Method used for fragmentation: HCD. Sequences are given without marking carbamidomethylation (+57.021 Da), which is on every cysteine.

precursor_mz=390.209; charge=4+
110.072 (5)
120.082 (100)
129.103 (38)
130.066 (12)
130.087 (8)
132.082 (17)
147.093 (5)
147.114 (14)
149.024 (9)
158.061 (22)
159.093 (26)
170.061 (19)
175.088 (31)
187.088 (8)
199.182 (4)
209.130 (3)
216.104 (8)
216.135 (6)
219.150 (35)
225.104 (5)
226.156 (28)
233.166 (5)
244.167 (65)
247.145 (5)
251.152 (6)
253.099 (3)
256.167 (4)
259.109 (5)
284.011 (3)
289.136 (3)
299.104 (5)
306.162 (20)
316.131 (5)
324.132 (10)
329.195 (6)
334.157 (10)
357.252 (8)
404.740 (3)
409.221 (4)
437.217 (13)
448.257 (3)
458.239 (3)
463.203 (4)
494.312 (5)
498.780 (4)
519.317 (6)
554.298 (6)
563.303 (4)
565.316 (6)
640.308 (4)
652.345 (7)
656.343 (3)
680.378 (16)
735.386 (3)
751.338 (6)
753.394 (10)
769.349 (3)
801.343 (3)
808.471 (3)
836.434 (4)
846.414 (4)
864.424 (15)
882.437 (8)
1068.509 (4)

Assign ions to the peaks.
| m/z | ion |
|---|---|
| 110.07 | imm(H) |
| 120.08 | imm(F) |
| 129.10 | y1-H2O |
| 130.09 | y1-NH3 |
| 147.11 | y1 |
| 159.09 | imm(W) |
| 216.14 | internal SK |
| 219.15 | a2 |
| 226.16 | y2-H2O |
| 244.17 | y2 |
| 247.15 | b2 |
| 251.15 | internal HL |
| 306.16 | internal FW-CO |
| 316.13 | internal WE |
| 324.13 | internal GEH |
| 334.16 | internal FW |
| 357.25 | y3 |
| 404.74 | y7++ |
| 437.22 | internal GEHL |
| 448.26 | y8++ |
| 463.20 | internal FWE |
| 494.31 | y4 |
| 498.78 | y9++ |
| 554.30 | y10-H2O++ |
| 563.30 | y10++ |
| 656.34 | y11++ |
| 680.38 | y6 |
| 808.47 | y7 |

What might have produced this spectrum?
VFWETSKGEHLPK, probability 99%